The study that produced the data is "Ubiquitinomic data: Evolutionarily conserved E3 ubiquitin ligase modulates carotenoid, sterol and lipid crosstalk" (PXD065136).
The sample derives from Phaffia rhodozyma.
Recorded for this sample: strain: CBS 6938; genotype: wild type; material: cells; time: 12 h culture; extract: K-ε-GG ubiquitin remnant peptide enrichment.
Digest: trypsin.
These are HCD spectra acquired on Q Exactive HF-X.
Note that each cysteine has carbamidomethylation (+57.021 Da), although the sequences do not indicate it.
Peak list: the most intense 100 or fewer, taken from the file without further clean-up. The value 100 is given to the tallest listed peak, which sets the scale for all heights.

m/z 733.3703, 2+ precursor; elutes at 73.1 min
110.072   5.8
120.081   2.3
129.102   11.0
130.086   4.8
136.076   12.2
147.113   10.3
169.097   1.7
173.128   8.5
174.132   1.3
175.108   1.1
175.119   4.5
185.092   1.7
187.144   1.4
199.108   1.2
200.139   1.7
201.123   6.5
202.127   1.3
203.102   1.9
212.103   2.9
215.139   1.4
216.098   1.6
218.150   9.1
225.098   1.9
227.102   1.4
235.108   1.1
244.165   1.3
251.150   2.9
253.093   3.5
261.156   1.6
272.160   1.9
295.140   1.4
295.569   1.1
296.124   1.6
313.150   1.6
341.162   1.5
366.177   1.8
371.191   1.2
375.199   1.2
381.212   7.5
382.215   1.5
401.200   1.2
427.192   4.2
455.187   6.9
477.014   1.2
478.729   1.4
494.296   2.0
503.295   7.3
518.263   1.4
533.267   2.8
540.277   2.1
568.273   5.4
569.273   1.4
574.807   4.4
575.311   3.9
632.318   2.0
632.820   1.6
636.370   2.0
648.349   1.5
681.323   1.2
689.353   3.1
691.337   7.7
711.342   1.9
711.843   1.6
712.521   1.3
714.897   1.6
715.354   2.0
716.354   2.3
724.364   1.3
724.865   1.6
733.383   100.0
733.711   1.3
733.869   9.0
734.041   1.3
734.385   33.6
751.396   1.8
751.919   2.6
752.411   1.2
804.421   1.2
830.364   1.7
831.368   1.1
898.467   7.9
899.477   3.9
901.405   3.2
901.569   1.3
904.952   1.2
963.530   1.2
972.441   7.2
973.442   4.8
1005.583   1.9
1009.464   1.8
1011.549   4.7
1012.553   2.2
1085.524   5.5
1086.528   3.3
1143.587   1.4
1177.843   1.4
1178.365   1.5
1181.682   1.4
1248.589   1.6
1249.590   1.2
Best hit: TTDHLFDAALYAK (prob. 0.99)
Mods: none; Formula: C67H100N16O21; Precursor mass error: +0.8 ppm; Matched intensity: 43%; Cleavages seen: 11 of 12; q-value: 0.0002; Residues the ladder does not order: none
Labelled peaks:
- 110.072: immonium H
- 120.081: immonium F
- 129.102: y1-H2O
- 130.086: y1-NH3
- 136.076: immonium Y
- 147.113: y1
- 175.108: a2
- 185.092: b2-H2O
- 200.139: y2-H2O
- 201.123: y2-NH3
- 202.127: y2-NH3 iso1
- 203.102: b2
- 218.150: y2
- 225.098: int DH-CO
- 235.108: int YA
- 251.150: int HL
- 253.093: int DH
- 366.177: int DHL
- 371.191: int DAAL
- 381.212: y3
- 382.215: y3 iso1
- 427.192: a4
- 455.187: b4
- 494.296: y4
- 540.277: a5
- 568.273: b5
- 569.273: b5 iso1
- 574.807: y10²⁺
- 575.311: y10²⁺ iso1
- 632.318: y11²⁺
- 632.820: y11²⁺ iso1
- 636.370: y6
- 724.364: prec-H2O²⁺
- 724.865: prec-H2O²⁺ iso1
- 751.396: y7
- 830.364: b7
- 831.368: b7 iso1
- 898.467: y8
- 899.477: y8 iso1
- 901.405: b8
- 972.441: b9
- 973.442: b9 iso1
- 1011.549: y9
- 1012.553: y9 iso1
- 1085.524: b10
- 1086.528: b10 iso1
- 1248.589: b11
- 1249.590: b11 iso1